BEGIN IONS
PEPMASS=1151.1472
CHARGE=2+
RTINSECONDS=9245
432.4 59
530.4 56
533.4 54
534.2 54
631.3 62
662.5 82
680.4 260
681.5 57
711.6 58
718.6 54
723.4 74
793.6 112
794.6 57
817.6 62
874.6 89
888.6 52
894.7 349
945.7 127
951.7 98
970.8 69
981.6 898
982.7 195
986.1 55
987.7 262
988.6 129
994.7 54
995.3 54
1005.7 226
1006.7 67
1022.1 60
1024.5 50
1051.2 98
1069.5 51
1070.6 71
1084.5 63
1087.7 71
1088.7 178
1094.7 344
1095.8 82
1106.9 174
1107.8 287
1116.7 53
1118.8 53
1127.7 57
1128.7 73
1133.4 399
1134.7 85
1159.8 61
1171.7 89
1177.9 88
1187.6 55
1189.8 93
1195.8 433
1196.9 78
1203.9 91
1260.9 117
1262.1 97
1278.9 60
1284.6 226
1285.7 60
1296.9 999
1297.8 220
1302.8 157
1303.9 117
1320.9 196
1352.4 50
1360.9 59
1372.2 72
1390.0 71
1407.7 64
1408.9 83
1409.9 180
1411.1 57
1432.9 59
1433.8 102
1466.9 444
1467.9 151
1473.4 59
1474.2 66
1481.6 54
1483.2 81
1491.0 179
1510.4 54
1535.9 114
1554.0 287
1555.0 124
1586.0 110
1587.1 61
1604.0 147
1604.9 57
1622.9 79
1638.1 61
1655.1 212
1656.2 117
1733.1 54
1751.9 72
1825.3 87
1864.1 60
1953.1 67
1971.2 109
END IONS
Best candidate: VTIYGLTSGLTTLSTIFTTLAK (confidence 0.99)
Calculated monoisotopic mass: 2300.2879 Da
Precursor error: -3.5 ppm
Explained intensity: 68%
Bonds covered: 17 of 21
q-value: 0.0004
Measured neutral mass: 2300.280 Da
Stretches of unproven order: V1-T2, G5-L6, L20-K22
What each peak is:
432.4 → y4
533.4 → y5
680.4 → y6
793.6 → y7
894.7 → y8
981.6 → y9
1094.7 → y10
1195.8 → y11
1296.9 → y12
1409.9 → y13
1466.9 → y14
1554.0 → y15
1655.1 → y16
1825.3 → y18
994.7 → y19(2+)
1051.2 → y20(2+)
1005.7 → b10
1106.9 → b11
1320.9 → b13
1971.2 → b19
662.5 → y6-H2O
1177.9 → y11-H2O
1278.9 → y12-H2O
1535.9 → y15-H2O
1638.1 → y16-NH3
817.6 → b8-H2O
874.6 → b9-H2O
987.7 → b10-H2O
1088.7 → b11-H2O
1189.8 → b12-H2O
1302.8 → b13-H2O
1390.0 → b14-H2O
1491.0 → b15-H2O
1604.0 → b16-H2O
1953.1 → b19-H2O
681.5 → y6 M+1
794.6 → y7 M+1
982.7 → y9 M+1
988.6 → b10-H2O M+1
1006.7 → b10 M+1
1095.8 → y10 M+1
1196.9 → y11 M+1
1297.8 → y12 M+1
1303.9 → b13-H2O M+1
1411.1 → y13 M+1
1467.9 → y14 M+1
1555.0 → y15 M+1
1604.9 → b16-H2O M+1
1656.2 → y16 M+1

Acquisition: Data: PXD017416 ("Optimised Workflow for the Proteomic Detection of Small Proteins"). Species: Bacillus subtilis subsp. subtilis str. 168. The sample: strain: 168 trp+; material: cells; extract: trypsin digest; method: LTQ Orbitrap Elite, CID. Proteolytic enzyme: trypsin. Fragmented using CID. Low-resolution MS/MS; allow 0.5 m/z on fragment masses.